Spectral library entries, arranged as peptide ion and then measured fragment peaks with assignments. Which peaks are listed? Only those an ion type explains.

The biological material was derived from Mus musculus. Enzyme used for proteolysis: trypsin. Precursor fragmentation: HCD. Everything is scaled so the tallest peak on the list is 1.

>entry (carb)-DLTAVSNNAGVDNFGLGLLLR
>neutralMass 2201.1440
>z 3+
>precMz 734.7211
# M/Z | int | ion
120.081 | 0.15 | immonium F
159.040 | 0.07 | b1+
173.092 | 0.06 | int. TA
175.119 | 0.16 | y1+
186.087 | 0.08 | int. NA
202.082 | 0.11 | int. SN
272.124 | 0.39 | b2+
288.202 | 0.10 | y2+
355.161 | 1.00 | b3-H2O+
373.171 | 0.20 | b3+
387.162 | 0.08 | int. SNNA
401.287 | 0.14 | y3+
426.198 | 0.72 | b4-H2O+
444.209 | 0.18 | b4+
514.371 | 0.11 | y4+
543.280 | 0.06 | b5+
571.392 | 0.59 | y5+
684.476 | 0.18 | y6+
741.497 | 0.91 | y7+
888.565 | 0.25 | y8+
1002.612 | 0.28 | y9+
1100.614 | 0.08 | y10-NH3+
1117.635 | 0.59 | y10+
1216.706 | 0.15 | y11+
1256.703 | 0.07 | y12-NH3+
1273.726 | 0.43 | y12+
1344.761 | 0.12 | y13+
1345.761 | 0.13 | y13+ 13C
Assignment confidence: 90%

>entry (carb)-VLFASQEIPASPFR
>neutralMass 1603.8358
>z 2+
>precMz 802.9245
# M/Z | int | ion
115.087 | 0.08 | a1+
120.081 | 0.09 | immonium F
143.082 | 0.18 | b1+
175.119 | 0.04 | y1+
233.166 | 0.04 | int. LF-CO
256.166 | 0.39 | b2+
261.160 | 0.05 | int. LF
345.140 | 0.03 | int. SQE
375.240 | 0.03 | a3+
402.214 | 0.04 | y3-NH3+
403.235 | 0.24 | b3+
419.240 | 0.11 | y3+
474.272 | 0.14 | b4+
506.273 | 0.04 | y4+
674.363 | 1.00 | y6+
787.448 | 0.19 | y7+
818.403 | 0.03 | b7+
916.482 | 0.15 | y8+
1027.517 | 0.03 | y9-NH3+
1044.547 | 0.12 | y9+
1131.579 | 0.31 | y10+
1202.617 | 0.20 | y11+
1349.681 | 0.04 | y12+
Assignment confidence: 90%

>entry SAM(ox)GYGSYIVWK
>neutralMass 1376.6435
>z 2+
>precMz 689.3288
# M/Z | int | ion
129.103 | 0.34 | y1-H2O+
130.087 | 0.29 | y1-NH3+
131.082 | 0.23 | a2+
136.076 | 1.00 | immonium Y
147.113 | 0.55 | y1+
159.077 | 0.27 | b2+
159.092 | 0.34 | immonium W
306.113 | 0.09 | b3+
316.167 | 0.09 | y2-NH3+
333.192 | 0.85 | y2+
368.127 | 0.14 | int. M(ox)GY
421.208 | 0.11 | int. GSYI
432.261 | 0.38 | y3+
545.347 | 0.11 | y4+
708.408 | 0.10 | y5+
852.462 | 0.60 | y7+
1015.524 | 0.13 | y8+
1072.550 | 0.39 | y9+
Assignment confidence: 99%

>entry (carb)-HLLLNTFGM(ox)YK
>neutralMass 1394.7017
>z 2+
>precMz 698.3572
# M/Z | int | ion
110.072 | 1.00 | immonium H
120.081 | 0.35 | immonium F
129.102 | 0.33 | y1-H2O+
130.086 | 0.09 | y1-NH3+
136.076 | 0.36 | immonium Y
147.113 | 0.24 | y1+
153.077 | 0.48 | a1+
181.072 | 0.76 | b1+
216.097 | 0.07 | int. NT
294.156 | 0.75 | b2+
310.175 | 0.06 | y2+
407.239 | 0.12 | b3+
450.236 | 0.10 | y4-CH4SO+
514.233 | 0.26 | y4+
762.346 | 0.19 | y6+
812.392 | 0.30 | y7-CH4SO+
876.394 | 0.35 | y7+
925.481 | 0.38 | y8-CH4SO+
989.473 | 0.36 | y8+
1038.560 | 0.39 | y9-CH4SO+
1102.563 | 0.33 | y9+
1151.644 | 0.29 | y10-CH4SO+
Assignment confidence: 85%

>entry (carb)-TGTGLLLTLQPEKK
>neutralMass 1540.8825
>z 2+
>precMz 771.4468
# M/Z | int | ion
101.071 | 0.03 | immonium Q
129.102 | 0.15 | y1-H2O+
130.087 | 0.04 | y1-NH3+
145.061 | 0.08 | b1+
147.113 | 0.10 | y1+
159.077 | 0.03 | int. GT
184.072 | 0.04 | b2-H2O+
215.139 | 0.08 | int. LT
227.103 | 0.07 | int. PE
275.208 | 0.22 | y2+
284.197 | 0.03 | int. GLL
285.119 | 0.14 | b3-H2O+
303.129 | 0.10 | b3+
329.181 | 0.04 | int. GTGL
342.141 | 0.62 | b4-H2O+
355.198 | 0.24 | int. PEK
360.151 | 0.61 | b4+
445.241 | 0.05 | a5+
473.236 | 0.57 | b5+
501.304 | 1.00 | y4+
568.309 | 0.03 | b6-H2O+
586.319 | 0.22 | b6+
611.351 | 0.10 | y5-H2O+
612.336 | 0.15 | y5-NH3+
620.384 | 0.07 | y11++
629.360 | 0.10 | y5+
742.445 | 0.26 | y6+
843.494 | 0.65 | y7+
938.567 | 0.04 | y8-H2O+
956.577 | 0.94 | y8+
1069.661 | 0.77 | y9+
1182.753 | 0.14 | y10+
1239.769 | 0.24 | y11+
1397.834 | 0.04 | y13+
Assignment confidence: 90%